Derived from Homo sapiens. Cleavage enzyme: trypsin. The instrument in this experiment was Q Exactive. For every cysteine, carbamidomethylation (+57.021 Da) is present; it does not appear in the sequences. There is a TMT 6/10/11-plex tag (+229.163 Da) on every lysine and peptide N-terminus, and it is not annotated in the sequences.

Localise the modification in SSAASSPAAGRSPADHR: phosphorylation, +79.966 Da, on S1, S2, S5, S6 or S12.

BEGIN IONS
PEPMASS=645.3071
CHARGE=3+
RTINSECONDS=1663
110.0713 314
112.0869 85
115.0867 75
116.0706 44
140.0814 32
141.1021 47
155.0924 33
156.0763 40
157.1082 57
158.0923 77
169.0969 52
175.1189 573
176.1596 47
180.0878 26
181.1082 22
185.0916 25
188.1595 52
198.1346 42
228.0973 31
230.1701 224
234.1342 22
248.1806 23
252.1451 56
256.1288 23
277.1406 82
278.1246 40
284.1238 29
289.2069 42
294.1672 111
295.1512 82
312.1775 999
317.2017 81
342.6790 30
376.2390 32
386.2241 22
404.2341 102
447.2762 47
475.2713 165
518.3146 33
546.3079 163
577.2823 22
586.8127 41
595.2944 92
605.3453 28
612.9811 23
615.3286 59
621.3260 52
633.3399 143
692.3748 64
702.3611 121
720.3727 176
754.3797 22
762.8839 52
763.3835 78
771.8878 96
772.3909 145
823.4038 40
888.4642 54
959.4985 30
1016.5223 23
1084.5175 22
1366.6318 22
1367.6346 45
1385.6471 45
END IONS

The observation of b_11^2 at 586.8127, b_6 at 720.3727 and b_8 at 888.4642 is consistent with S12 and inconsistent with S6. A fit to b_5 at 633.3399, b_6 at 720.3727 and b_8 at 888.4642 is obtained with S12 and not with S5. What is seen for b_3 at 475.2713, b_4 at 546.3079 and b_6 at 720.3727 fits S12 and does not fit S2. The site is S12, that is, SSAASSPAAGRS(+79.97)PADHR.

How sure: 99%
Annotated peaks: 110.0713 (Imm-H), 112.0869 (Imm-R-NH3), 141.1021 (int. PA-CO), 157.1082 (y_1-H2O), 158.0923 (y_1-NH3), 169.0969 (int. PA), 175.1189 (y_1), 185.0916 (int. SP), 230.1701 (cleaved tag), 256.1288 (int. SPA), 284.1238 (int. PAD), 289.2069 (a_1), 294.1672 (y_2-H2O), 295.1512 (y_2-NH3), 312.1775 (y_2), 317.2017 (b_1), 376.2390 (a_2), 386.2241 (b_2-H2O), 404.2341 (b_2), 447.2762 (a_3), 475.2713 (b_3), 518.3146 (a_4), 546.3079 (b_4), 577.2823 (y_5-H2O), 586.8127 (b_11^2), 595.2944 (y_5), 605.3453 (a_5), 615.3286 (b_5-H2O), 621.3260 (b_12-H3PO4^2), 633.3399 (b_5), 692.3748 (a_6), 702.3611 (b_6-H2O), 720.3727 (b_6), 762.8839 (b_15-H3PO4^2), 763.3835 (b_15-H3PO4^2 M+1), 888.4642 (b_8), 959.4985 (b_9), 1016.5223 (b_10)